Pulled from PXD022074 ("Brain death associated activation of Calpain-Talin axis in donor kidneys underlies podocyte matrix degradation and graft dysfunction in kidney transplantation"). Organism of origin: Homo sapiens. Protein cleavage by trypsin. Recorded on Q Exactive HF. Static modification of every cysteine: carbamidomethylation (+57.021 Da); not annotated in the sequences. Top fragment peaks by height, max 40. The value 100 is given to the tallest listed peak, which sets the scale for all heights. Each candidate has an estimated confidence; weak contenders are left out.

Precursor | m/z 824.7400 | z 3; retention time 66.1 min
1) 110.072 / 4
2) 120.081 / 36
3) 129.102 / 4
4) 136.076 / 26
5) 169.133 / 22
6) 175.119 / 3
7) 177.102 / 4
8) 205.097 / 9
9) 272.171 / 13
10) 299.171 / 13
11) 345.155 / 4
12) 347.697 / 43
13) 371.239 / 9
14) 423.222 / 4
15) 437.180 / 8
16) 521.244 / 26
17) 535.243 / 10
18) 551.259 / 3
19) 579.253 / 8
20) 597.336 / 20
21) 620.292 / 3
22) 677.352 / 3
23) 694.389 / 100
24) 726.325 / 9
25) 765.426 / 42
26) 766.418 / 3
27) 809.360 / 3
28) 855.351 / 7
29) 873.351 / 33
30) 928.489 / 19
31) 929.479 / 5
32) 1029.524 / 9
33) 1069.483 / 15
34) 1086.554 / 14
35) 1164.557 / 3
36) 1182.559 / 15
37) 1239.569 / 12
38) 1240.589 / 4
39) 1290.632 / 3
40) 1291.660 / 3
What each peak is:
* 110.072 = imm(H)
* 120.081 = imm(F)
* 136.076 = imm(Y)
* 175.119 = y1
* 177.102 = internal GF-28
* 205.097 = internal GF
* 272.171 = y2
* 299.171 = y5^2
* 347.697 = y6^2
* 371.239 = y3
* 423.222 = internal PPEV
* 437.180 = b7^2
* 535.243 = b9^2
* 551.259 = a5
* 579.253 = b5
* 597.336 = y5
* 620.292 = b11^2
* 677.352 = y6-17
* 694.389 = y6
* 726.325 = b6
* 765.426 = y7
* 809.360 = b7-64
* 855.351 = b7-18
* 873.351 = b7
* 928.489 = y8
* 1029.524 = y9
* 1069.483 = b9
* 1086.554 = y10
* 1164.557 = b10-18
* 1182.559 = b10
* 1239.569 = b11
* 1290.632 = y12
Possible peptides:
  [Acetyl]-LNDGHFM[Oxidation]PVLGFGTYAPPEVPR | probable
Monoisotopic mass: 2471.1944 Da; Precursor error: +1.5 ppm; Matched intensity: 88%; Bond coverage: 15 of 21